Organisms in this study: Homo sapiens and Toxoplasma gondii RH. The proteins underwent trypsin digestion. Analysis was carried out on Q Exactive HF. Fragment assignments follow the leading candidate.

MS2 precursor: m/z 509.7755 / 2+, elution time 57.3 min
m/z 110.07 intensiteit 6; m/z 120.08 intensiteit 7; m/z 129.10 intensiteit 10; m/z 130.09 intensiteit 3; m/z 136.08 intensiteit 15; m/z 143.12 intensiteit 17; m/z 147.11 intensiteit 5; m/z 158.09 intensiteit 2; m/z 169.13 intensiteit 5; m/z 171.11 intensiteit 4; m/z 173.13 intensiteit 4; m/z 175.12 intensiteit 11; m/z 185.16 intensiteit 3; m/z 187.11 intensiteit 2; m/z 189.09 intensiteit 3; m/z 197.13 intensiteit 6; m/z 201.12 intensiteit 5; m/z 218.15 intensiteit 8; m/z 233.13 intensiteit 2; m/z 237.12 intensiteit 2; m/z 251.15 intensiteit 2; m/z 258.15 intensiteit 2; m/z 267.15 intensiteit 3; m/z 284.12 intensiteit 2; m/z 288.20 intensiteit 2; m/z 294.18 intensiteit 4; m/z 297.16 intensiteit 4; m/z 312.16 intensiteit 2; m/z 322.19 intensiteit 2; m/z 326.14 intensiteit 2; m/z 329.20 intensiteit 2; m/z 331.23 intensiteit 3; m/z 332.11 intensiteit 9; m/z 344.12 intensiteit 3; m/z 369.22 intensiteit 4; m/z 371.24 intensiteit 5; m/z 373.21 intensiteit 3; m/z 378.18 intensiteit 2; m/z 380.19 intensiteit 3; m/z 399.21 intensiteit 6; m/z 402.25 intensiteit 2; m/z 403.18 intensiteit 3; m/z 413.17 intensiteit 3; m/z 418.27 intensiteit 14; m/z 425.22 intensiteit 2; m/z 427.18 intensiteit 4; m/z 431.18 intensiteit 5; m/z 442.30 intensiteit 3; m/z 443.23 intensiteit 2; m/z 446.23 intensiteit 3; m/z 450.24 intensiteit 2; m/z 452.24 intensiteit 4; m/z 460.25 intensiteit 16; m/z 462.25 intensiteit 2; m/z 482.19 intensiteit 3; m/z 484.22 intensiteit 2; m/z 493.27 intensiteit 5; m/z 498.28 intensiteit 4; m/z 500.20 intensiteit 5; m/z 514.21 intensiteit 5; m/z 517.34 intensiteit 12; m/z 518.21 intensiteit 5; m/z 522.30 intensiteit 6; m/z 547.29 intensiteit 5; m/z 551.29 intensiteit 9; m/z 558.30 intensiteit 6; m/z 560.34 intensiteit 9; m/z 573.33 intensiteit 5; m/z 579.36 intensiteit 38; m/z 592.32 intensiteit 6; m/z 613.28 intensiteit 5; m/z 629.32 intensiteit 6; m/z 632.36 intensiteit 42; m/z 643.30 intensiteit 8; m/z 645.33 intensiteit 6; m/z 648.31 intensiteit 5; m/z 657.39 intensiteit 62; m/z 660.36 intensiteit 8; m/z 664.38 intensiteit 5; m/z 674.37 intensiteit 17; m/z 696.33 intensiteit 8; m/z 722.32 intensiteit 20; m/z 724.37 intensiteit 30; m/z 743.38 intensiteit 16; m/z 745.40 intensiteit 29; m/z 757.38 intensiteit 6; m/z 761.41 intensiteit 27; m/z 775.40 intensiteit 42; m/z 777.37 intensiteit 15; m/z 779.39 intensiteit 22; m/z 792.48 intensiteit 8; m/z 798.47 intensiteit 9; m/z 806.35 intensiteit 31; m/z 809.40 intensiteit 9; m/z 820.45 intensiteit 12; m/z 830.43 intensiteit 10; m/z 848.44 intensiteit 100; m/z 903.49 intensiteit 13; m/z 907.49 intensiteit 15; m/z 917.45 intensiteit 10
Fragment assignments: 129.10: y1-H2O, 130.09: y1-NH3, 143.12: a2, 147.11: y1, 171.11: b2, 201.12: y2-NH3, 218.15: y2, 258.15: b3, 331.23: y3, 332.11: int(SED), 418.27: y4, 431.18: int(SEDV), 517.34: y5, 632.36: y6, 761.41: y7, 830.43: y8-H2O, 848.44: y8
Matches: {"GLSEDVSIAK": 0.99}
Precursor error: +2.2 ppm | Explained intensity: 29% | Precursor neutral mass: 1017.536 Da